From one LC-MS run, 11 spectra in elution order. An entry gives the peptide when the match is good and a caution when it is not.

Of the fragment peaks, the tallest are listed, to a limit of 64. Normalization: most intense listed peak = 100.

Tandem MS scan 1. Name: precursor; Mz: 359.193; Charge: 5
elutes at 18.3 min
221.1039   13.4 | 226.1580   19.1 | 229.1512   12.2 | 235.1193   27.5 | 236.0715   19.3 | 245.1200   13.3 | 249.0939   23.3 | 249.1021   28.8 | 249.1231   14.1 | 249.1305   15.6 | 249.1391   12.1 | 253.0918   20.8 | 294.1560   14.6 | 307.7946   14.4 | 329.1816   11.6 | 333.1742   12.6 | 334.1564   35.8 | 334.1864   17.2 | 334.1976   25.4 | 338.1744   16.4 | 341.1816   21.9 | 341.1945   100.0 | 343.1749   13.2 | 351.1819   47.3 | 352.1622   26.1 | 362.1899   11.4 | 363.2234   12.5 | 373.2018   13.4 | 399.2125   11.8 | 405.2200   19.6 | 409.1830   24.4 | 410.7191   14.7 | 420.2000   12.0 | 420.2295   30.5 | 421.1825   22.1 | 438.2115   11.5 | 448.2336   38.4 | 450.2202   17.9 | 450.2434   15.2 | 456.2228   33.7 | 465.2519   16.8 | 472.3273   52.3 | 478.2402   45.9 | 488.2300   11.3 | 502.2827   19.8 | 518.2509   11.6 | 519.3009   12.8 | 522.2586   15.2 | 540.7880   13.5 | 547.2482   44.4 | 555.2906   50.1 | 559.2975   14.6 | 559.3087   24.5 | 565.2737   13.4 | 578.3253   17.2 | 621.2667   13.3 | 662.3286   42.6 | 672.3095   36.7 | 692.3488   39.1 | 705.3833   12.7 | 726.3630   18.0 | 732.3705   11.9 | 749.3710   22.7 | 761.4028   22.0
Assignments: nothing assigned
Proposed sequence: no reliable match

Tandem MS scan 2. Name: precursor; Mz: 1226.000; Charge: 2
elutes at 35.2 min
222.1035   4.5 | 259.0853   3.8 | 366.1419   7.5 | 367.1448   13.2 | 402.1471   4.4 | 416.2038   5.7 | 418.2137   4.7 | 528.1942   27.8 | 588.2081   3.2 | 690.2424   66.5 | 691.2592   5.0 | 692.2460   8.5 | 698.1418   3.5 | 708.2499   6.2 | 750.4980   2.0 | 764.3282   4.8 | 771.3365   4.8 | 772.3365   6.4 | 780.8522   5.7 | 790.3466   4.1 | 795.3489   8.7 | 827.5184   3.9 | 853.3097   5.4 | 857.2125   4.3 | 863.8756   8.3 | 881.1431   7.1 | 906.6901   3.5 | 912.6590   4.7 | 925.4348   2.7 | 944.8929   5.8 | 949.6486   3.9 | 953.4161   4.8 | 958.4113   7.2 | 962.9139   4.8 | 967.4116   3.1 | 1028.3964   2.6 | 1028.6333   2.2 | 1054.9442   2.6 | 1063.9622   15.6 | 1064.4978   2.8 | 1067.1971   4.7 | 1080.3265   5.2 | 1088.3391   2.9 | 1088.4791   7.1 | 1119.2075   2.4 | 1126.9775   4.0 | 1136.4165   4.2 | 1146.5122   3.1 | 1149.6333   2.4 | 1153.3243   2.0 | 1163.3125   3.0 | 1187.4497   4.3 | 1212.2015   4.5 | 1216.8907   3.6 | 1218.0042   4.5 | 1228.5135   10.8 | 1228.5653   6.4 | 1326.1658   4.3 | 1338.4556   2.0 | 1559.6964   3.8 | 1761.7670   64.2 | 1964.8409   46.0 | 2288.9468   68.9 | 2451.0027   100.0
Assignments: nothing assigned
Proposed sequence: no peptide assigned

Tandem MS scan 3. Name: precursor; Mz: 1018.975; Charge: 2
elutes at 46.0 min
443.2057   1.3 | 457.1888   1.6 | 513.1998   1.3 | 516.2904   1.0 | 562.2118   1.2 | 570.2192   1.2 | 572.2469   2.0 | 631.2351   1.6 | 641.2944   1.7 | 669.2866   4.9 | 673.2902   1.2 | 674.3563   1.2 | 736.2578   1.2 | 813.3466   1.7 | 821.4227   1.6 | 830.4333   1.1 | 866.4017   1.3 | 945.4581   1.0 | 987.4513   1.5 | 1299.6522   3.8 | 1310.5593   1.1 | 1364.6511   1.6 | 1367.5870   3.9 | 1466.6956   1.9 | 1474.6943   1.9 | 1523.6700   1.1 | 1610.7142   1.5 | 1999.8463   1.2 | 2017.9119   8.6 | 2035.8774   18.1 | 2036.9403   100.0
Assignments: nothing assigned
Proposed sequence: no peptide assigned
Some peaks fit a peptide that may have been co-isolated: C[+71.0371]NC[+71.0371]VC[+71.0371]PGTVDTPSLQER/2 at m/z 1017.95, with b4 562.2118, b5 736.2578, y7 830.4333, y8 945.4581, y12 1299.6522

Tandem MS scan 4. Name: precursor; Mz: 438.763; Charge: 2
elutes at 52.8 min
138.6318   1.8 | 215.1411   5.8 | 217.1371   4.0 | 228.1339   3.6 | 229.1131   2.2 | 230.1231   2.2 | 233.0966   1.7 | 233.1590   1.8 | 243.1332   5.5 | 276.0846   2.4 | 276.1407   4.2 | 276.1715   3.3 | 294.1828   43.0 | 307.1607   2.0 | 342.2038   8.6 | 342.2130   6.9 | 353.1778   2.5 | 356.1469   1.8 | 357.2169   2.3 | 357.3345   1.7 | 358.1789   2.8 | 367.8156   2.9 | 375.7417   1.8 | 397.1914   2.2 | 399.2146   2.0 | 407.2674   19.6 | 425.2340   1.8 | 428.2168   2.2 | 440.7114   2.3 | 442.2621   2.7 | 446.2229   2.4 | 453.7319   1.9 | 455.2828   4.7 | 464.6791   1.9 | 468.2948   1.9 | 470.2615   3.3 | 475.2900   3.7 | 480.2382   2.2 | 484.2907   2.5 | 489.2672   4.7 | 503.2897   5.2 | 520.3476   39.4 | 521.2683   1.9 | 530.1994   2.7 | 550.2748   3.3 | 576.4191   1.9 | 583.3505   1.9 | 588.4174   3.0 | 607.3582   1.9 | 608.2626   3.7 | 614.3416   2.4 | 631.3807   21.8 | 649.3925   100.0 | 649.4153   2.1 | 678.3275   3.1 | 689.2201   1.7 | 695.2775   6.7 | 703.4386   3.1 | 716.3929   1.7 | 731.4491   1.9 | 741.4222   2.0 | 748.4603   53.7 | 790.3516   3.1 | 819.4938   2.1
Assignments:
- 649.3925: y5
- 748.4603: y6
- 294.1828: y2
- 520.3476: y4
- 631.3807: y5-H2O
- 407.2674: y3
- 342.2038: internal-VEI
- 215.1411: internal-EI-CO
- 243.1332: internal-EI
- 503.2897: internal-EIIF
- 228.1339: b3
- 470.2615: b5
- 276.1715: y2-H2O
- 819.4938: y7
- 583.3505: b6
Proposed sequence: GAVEIIFK
Conf.: 95%

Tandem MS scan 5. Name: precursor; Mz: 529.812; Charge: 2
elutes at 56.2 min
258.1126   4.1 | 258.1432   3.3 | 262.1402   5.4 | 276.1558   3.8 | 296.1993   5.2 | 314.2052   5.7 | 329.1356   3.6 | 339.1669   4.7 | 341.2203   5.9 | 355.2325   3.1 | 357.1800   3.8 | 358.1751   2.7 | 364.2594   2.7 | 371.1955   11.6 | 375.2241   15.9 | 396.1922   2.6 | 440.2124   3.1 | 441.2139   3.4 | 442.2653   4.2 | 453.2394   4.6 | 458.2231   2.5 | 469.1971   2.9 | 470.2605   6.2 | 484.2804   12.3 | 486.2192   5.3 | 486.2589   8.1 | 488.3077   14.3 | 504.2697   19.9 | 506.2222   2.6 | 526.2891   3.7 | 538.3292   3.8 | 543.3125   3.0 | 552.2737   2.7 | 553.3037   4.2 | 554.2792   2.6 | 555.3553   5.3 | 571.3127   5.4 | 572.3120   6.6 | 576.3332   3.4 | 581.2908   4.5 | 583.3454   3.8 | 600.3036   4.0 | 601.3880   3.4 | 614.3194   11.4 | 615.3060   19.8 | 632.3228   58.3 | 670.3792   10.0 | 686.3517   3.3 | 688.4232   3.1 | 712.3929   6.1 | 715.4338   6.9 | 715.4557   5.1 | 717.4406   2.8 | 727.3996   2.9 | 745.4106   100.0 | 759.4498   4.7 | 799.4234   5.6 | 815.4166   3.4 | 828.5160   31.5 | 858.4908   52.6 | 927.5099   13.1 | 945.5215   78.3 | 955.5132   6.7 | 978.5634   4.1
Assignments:
- 745.4106: y6
- 945.5215: y8
- 632.3228: y5
- 858.4908: y7
- 504.2697: y4
- 615.3060: y5-NH3
- 375.2241: y3
- 927.5099: y8-H2O
- 484.2804: internal-LLQE
- 371.1955: internal-LQE
- 614.3194: y5-H2O
- 486.2589: y4-H2O
- 470.2605: internal-LQEV
- 314.2052: b3
- 555.3553: b5
- 486.2192: internal-QEVE
- 296.1993: b3-H2O
- 339.1669: internal-QEV-H2O
- 442.2653: internal-SLLQ
- 276.1558: y2
- 538.3292: b5-NH3
- 357.1800: internal-QEV
- 258.1432: y2-H2O
- 355.2325: internal-LLQ
- 727.3996: y6-H2O
Proposed sequence: LSLLQEVEK
Conf.: 99%

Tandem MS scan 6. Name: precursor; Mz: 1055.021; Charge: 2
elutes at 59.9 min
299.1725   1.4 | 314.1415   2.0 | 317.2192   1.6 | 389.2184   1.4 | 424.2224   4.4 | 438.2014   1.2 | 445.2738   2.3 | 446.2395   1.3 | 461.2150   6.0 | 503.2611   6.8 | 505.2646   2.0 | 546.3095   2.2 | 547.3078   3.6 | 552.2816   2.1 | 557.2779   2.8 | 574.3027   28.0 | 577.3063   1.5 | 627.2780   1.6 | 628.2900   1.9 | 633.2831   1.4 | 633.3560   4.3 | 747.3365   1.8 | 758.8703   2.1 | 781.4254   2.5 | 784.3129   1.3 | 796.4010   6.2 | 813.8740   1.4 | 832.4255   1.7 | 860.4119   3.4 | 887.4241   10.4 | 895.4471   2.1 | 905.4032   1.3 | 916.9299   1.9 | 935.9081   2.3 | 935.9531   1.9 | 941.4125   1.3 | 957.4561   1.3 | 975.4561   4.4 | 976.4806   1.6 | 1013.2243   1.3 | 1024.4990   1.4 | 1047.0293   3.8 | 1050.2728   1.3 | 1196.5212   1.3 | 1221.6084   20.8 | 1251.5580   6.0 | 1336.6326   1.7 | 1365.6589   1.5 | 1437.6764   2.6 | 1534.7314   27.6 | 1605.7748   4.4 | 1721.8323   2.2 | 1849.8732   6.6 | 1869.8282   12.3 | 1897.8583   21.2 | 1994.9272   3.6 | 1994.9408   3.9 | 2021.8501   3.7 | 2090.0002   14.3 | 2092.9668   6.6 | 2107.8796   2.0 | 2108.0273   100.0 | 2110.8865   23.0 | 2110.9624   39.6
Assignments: nothing assigned
Proposed sequence: unknown

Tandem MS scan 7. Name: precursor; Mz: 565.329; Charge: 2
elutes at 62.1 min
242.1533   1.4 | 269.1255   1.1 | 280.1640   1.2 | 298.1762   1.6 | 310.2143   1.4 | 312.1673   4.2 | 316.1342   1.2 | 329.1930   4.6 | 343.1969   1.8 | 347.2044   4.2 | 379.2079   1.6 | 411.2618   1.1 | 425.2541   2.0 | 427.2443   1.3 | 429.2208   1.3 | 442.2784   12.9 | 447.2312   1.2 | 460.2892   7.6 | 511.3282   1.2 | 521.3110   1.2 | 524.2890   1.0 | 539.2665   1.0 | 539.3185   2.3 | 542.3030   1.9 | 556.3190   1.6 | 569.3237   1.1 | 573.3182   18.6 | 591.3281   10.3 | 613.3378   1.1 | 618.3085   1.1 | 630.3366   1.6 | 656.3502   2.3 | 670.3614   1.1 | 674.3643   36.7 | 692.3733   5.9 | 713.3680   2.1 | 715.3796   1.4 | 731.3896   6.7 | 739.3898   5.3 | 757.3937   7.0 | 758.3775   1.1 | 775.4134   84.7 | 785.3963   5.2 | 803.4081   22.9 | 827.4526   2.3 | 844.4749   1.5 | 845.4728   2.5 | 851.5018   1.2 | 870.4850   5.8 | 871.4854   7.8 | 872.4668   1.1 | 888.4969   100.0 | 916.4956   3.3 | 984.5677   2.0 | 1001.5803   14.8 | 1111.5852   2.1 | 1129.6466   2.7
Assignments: nothing assigned
Proposed sequence: no confident match

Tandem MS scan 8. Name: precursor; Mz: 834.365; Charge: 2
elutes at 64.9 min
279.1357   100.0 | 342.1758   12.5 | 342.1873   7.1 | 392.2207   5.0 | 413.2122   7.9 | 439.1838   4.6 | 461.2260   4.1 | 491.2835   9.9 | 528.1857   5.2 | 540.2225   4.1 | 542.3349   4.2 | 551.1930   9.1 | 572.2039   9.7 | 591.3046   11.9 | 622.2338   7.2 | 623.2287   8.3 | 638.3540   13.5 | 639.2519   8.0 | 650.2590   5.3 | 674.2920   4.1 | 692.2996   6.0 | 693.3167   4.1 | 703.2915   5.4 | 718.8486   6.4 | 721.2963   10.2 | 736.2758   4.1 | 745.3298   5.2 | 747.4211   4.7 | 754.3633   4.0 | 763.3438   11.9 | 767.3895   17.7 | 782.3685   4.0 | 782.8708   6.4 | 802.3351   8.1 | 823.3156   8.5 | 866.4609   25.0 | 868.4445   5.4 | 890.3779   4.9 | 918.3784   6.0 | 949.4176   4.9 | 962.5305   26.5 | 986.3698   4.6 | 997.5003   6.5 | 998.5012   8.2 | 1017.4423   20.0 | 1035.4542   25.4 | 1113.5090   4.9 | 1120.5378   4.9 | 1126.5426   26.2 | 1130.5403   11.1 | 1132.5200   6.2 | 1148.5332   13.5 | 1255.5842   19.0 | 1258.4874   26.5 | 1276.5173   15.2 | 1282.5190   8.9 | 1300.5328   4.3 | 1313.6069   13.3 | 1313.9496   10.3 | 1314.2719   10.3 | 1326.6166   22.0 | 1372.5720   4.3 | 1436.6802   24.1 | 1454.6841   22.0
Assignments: nothing assigned
Proposed sequence: no confident match

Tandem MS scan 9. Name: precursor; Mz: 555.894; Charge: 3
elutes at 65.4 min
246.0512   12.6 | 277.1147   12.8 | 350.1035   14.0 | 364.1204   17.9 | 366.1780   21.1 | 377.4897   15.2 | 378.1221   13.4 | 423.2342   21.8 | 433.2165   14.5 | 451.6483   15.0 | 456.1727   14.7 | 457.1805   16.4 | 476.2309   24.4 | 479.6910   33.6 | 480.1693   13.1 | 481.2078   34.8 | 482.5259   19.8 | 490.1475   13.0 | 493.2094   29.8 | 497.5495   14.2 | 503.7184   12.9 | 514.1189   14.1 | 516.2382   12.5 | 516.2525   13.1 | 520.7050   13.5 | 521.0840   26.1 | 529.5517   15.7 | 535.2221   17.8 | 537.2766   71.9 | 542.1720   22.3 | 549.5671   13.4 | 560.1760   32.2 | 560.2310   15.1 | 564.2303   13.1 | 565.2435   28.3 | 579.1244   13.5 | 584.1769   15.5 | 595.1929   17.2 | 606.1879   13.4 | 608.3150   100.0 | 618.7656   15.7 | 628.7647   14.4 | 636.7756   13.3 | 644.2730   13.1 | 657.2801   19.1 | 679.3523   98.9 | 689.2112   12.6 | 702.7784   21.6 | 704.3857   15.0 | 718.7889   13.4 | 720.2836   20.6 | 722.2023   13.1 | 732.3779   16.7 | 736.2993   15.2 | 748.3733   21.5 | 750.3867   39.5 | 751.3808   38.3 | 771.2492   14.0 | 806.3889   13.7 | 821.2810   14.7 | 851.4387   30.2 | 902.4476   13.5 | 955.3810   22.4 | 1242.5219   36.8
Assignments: nothing assigned
Proposed sequence: none found

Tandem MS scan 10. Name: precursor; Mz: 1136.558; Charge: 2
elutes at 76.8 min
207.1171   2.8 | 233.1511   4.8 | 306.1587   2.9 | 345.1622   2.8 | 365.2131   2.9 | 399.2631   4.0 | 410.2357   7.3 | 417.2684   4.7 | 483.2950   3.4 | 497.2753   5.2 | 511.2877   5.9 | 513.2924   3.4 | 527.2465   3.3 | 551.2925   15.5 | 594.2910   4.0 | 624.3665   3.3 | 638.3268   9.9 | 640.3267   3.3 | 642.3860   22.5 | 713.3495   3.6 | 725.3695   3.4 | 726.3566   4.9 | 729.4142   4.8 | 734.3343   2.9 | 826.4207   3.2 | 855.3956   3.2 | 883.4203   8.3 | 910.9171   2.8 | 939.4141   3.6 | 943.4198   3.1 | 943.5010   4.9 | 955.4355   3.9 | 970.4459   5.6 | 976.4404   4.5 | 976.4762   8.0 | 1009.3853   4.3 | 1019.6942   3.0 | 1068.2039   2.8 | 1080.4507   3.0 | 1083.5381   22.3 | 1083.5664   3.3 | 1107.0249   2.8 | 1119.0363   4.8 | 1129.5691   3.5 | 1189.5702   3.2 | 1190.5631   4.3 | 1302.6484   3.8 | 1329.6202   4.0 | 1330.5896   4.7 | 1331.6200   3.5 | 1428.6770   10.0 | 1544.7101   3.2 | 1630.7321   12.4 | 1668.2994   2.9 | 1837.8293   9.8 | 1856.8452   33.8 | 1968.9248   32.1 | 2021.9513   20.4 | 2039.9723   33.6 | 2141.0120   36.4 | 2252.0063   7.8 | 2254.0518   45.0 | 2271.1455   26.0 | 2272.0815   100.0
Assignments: nothing assigned
Proposed sequence: not identified

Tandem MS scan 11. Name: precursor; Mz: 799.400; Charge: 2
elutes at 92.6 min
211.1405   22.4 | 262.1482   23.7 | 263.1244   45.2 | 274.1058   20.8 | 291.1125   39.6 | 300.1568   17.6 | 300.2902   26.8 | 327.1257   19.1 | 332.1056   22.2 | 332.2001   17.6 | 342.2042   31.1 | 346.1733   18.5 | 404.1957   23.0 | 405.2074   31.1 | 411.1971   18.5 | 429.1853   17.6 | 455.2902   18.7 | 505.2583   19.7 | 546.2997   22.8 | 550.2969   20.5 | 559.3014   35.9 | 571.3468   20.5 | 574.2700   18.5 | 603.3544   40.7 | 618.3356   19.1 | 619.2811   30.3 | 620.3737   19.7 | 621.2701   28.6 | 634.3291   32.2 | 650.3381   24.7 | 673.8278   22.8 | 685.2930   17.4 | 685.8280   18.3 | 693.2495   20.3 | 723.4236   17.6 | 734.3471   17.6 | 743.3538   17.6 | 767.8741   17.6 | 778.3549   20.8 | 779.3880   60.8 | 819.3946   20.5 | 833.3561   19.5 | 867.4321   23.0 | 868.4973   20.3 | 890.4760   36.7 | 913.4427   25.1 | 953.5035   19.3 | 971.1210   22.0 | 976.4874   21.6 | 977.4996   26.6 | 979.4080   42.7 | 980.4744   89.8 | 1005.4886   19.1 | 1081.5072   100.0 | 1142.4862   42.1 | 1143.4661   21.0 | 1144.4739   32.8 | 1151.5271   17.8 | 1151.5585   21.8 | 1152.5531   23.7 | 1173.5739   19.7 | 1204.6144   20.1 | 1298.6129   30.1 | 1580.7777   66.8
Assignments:
- 603.3544: y5
- 890.4760: y7
- 1298.6129: y10
- 621.2701: b5
- 977.4996: y8
- 1152.5531: y9+i
- 1151.5585: y9
- 300.1568: b3
Proposed sequence: DALFC[+71.0371]SC[+71.0371]LSDILR
Conf.: 60%

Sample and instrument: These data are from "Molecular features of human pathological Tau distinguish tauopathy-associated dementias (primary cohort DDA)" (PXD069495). Sample source (organism): Homo sapiens. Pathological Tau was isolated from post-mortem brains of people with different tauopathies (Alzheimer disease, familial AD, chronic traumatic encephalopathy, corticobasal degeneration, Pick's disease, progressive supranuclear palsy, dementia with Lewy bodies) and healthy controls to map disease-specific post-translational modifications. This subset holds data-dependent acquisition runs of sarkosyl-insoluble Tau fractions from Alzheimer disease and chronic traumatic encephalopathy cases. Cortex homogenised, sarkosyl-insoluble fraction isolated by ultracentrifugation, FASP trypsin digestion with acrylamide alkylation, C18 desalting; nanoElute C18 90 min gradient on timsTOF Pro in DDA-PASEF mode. Protease for the digest: trypsin. Data were collected on timsTOF Pro.